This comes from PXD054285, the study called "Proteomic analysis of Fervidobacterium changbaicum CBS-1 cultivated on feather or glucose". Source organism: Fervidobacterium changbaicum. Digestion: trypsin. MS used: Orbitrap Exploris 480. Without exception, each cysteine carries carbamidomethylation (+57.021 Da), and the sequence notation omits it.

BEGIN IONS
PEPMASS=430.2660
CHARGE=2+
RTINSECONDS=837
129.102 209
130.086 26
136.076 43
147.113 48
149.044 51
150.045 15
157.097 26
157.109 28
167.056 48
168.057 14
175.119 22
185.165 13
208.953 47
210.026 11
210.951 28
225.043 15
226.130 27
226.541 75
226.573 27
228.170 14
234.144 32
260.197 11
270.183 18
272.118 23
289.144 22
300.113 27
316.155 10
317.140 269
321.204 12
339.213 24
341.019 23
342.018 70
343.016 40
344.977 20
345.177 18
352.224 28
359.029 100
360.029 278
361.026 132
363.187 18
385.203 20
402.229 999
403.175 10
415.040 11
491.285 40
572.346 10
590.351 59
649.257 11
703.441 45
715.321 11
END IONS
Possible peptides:
1. GVIVKESK | highly likely, 90%
Modified residues: none
Formula: C38H70N10O12
Monoisotopic mass: 858.5175 Da
Precursor mass error: -0.0 ppm
Matched intensity: 18%
Backbone bonds with an ion: 6 of 7
From protein: PDZ domain-containing protein (CBS1_03955, A0ABX5QR70)
Protein's organism: Fervidobacterium changbaicum
Peptide ends: one end was not made by the enzyme
Order not shown by the fragments: G1-V2
Peak annotations:
129.102	a2
130.086	y1-NH3
147.113	y1
157.097	b2
234.144	y2
270.183	b3
345.177	y3-H2O
352.224	y6²⁺
363.187	y3
491.285	y4
572.346	y5-H2O
590.351	y5
703.441	y6